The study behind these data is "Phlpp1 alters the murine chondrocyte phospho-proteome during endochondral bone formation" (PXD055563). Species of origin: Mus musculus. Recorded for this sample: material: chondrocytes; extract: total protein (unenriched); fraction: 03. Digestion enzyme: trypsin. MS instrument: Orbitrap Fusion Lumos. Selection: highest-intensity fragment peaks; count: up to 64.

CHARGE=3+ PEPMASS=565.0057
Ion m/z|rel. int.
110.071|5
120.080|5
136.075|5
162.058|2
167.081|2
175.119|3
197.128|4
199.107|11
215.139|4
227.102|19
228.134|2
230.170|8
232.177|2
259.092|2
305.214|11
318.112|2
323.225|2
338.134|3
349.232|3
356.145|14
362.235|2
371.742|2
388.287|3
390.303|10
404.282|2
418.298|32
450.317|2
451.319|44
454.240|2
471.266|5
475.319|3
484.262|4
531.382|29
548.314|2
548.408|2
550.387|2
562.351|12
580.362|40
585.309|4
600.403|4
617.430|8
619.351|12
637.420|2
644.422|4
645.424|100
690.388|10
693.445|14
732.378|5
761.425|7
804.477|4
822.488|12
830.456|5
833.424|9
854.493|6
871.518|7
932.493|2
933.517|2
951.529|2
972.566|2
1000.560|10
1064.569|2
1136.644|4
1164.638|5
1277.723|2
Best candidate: [TMTpro]-ILNPEEIEK[TMTpro] (99%)
Molecular formula: C64[13C]14H131N13[15N]4O23
Matched intensity: 72%
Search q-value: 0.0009
Protein match: Proteasome subunit alpha type-7 (Psma7, Q9Z2U0)
Residues: 219-227
Organism: Mus musculus
Measured neutral mass: 1691.995 Da
Stretches of unproven order: none
Assignments: 199.107 -> internal-PE-CO, 227.102 -> internal-PE, 228.134 -> internal-LN, 259.092 -> internal-EE, 305.214 -> intact tag, 338.134 -> internal-PEE-H2O, 356.145 -> internal-PEE, 390.303 -> a1, 418.298 -> b1, 451.319 -> y1, 531.382 -> b2, 562.351 -> y2-H2O, 580.362 -> y2, 617.430 -> a3, 645.424 -> b3, 693.445 -> y3, 804.477 -> y4-H2O, 822.488 -> y4, 854.493 -> b5-NH3, 871.518 -> b5, 933.517 -> y5-H2O, 951.529 -> y5, 972.566 -> a6, 1000.560 -> b6